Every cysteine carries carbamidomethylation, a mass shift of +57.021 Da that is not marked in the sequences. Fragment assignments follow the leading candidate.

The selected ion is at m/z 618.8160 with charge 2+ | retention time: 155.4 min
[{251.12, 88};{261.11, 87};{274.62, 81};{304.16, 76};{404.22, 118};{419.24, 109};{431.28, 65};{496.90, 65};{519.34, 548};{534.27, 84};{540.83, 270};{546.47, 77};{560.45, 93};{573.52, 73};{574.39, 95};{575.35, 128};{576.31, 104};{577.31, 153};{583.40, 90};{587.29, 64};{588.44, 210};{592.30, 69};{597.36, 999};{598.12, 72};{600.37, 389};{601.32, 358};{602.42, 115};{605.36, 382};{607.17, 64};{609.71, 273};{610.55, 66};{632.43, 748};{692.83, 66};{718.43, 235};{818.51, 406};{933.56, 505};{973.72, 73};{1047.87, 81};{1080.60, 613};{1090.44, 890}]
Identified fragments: 404.22 [y4+], 519.34 [y5+], 632.43 [y6+], 818.51 [y7+], 933.56 [y8+], 1080.60 [y9+], 540.83 [y9++], 304.16 [b2+], 419.24 [b3+], 605.36 [b4+], 718.43 [b5+], 1090.44 [b9+], 587.29 [b4-H2O+], 577.31 [a4+], 609.71 [parent-H2O++]
Matches: {"[Carbamyl]-LFDWIDSAVK": 0.80, "other": 0.20}
Observed mass: 1235.617 Da

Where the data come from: Species of origin: Bacillus subtilis subsp. subtilis str. 168. Sample conditions: strain: 168 trp+; material: cells; extract: Lys-C digest; method: LTQ Orbitrap Elite, CID. The spectra were recorded with CID fragmentation. Fragments were measured at unit resolution, so match them within 0.5 m/z.